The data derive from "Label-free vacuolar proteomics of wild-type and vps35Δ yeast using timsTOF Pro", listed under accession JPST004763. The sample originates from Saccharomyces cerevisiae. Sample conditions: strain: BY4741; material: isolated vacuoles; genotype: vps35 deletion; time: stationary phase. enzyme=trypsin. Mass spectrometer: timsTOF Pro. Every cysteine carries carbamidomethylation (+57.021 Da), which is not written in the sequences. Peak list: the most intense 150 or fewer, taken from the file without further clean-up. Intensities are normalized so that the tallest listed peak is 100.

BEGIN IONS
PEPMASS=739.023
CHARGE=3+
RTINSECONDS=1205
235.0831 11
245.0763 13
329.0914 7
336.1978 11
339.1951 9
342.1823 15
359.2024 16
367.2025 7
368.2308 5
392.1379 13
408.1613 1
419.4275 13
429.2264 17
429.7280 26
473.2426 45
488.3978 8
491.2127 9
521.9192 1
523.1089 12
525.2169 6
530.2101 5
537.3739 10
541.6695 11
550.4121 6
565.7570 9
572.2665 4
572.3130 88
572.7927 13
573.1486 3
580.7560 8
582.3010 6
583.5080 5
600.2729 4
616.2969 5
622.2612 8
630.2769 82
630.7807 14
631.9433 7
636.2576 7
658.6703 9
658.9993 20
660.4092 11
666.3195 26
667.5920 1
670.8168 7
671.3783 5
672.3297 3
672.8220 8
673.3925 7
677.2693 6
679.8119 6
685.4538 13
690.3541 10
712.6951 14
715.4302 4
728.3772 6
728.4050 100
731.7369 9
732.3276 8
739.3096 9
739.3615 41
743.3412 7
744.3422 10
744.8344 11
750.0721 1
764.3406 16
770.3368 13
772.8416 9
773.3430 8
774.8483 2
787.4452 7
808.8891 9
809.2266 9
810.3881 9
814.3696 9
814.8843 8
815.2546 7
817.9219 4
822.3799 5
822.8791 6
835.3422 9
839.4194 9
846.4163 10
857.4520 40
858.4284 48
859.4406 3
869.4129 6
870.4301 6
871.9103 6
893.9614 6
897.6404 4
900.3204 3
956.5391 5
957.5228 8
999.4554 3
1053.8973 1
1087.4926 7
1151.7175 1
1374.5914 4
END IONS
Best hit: ICNHPFVFDEVEGVVNPSR
How sure: 99%
Calculated monoisotopic mass: 2214.0528 Da
Cleavages seen: 9 of 18
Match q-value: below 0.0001
Taxon: Saccharomyces cerevisiae
Observed mass: 2214.047 Da
Stretches of unproven order: I1-H4, P5-D9, P17-R19
Interpreted peaks:
  245.0763 int. DE
  336.1978 y6^2+
  342.1823 y3-NH3
  359.2024 y3
  429.2264 y8^2+
  473.2426 y4
  491.2127 int. VFDE
  525.2169 b4
  565.7570 b9^2+
  572.3130 y5
  630.2769 b10^2+
  630.7807 b10^2+ M+1
  670.8168 b11-H2O^2+
  671.3783 y6
  679.8119 b11^2+
  728.4050 y7
  744.3422 b12^2+
  764.3406 b13-NH3^2+
  772.8416 b13^2+
  773.3430 b13^2+ M+1
  822.3799 b14^2+
  822.8791 b14^2+ M+1
  857.4520 y8
  871.9103 b15^2+